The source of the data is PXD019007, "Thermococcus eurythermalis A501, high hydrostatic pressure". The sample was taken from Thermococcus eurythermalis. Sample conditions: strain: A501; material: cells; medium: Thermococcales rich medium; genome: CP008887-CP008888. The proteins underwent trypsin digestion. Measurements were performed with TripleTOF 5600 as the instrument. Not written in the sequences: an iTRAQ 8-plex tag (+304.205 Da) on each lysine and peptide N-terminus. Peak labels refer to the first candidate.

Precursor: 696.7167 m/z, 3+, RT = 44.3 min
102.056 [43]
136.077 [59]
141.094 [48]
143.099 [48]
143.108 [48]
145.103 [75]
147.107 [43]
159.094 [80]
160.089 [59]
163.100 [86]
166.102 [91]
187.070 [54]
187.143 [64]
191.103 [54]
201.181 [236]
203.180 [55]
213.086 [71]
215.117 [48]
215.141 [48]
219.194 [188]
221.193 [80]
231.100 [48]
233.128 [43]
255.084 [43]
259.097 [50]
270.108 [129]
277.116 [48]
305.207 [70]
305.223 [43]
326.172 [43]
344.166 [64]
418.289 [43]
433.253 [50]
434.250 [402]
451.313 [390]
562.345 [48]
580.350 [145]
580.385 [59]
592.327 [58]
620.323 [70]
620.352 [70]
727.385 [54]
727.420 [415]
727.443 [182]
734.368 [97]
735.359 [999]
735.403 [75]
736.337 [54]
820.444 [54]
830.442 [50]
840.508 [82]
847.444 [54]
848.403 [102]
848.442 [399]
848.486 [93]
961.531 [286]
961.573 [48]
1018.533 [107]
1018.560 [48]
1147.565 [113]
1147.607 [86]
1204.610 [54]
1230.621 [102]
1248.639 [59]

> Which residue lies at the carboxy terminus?
Lysine (K)

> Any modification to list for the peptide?
Modifications to report: none.

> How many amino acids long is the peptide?
It contains 12 residues.

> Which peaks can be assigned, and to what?
ion	m/z
immonium E	102.056
immonium W	159.094
internal GE	187.070
internal FE	277.116
b(1)	434.250
y(1)	451.313
y(2)-H2O	562.345
y(2)	580.350
a(2)	592.327
b(2)	620.323
y(3)	727.420
b(3)	735.359
a(4)	820.444
b(4)-H2O	830.442
y(4)	840.508
b(4)	848.442
b(5)	961.531
b(6)	1018.560
b(7)	1147.607
b(8)-H2O	1230.621
b(8)	1248.639

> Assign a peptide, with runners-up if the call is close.
EWDILGETIFEK 99%